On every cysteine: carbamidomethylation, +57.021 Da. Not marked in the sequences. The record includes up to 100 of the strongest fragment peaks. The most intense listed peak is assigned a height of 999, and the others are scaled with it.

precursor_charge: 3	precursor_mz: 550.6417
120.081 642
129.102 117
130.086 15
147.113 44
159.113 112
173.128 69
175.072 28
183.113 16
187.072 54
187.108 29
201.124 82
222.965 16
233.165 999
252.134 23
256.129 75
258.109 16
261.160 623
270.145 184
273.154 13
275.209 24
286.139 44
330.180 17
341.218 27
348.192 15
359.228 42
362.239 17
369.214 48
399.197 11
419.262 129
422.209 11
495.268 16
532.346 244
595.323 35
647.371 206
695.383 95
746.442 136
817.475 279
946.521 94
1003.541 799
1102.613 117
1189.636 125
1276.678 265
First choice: IFISSVGEAVDIGSKK
Certainty: very high
Mods: none | Theoretical neutral mass: 1648.9036 Da | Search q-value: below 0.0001 | From protein: Nitrogen regulatory protein P-II (NVIE_013340, A0A060HPU0) | Neutral mass: 1648.903 Da | Stretches of unproven order: I1-F2
Assignments:
| m/z | ion |
|---|---|
| 120.081 | Imm-F |
| 129.102 | y1-H2O |
| 130.086 | y1-NH3 |
| 147.113 | y1 |
| 159.113 | internal-SV-CO |
| 173.128 | internal-IS-CO |
| 175.072 | internal-SS |
| 183.113 | internal-IS-H2O |
| 187.072 | internal-GE |
| 187.108 | internal-SV |
| 201.124 | internal-IS |
| 233.165 | a2 |
| 258.109 | internal-GEA |
| 261.160 | b2 |
| 273.154 | internal-GSK |
| 275.209 | y2 |
| 286.139 | internal-VGE |
| 330.180 | internal-FIS-H2O |
| 348.192 | internal-FIS |
| 362.239 | y3 |
| 419.262 | y4 |
| 532.346 | y5 |
| 595.323 | y12 2+ |
| 647.371 | b6 |
| 695.383 | y14 2+ |
| 746.442 | y7 |
| 817.475 | y8 |
| 946.521 | y9 |
| 1003.541 | b10 |
| 1102.613 | y11 |
| 1189.636 | y12 |
| 1276.678 | y13 |

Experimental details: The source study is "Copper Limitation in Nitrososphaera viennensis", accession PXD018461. Origin (species): Nitrososphaera viennensis EN76. Sample details: strain: EN76; material: cells; treatment: copper limitation (TETA chelator); time: 13 days; extract: TRIzol protein extract. enzyme=trypsin. Data were collected on Q Exactive Plus. Peaks come from MaxQuant's processed lists, in which most multiply charged fragments are given as 1+.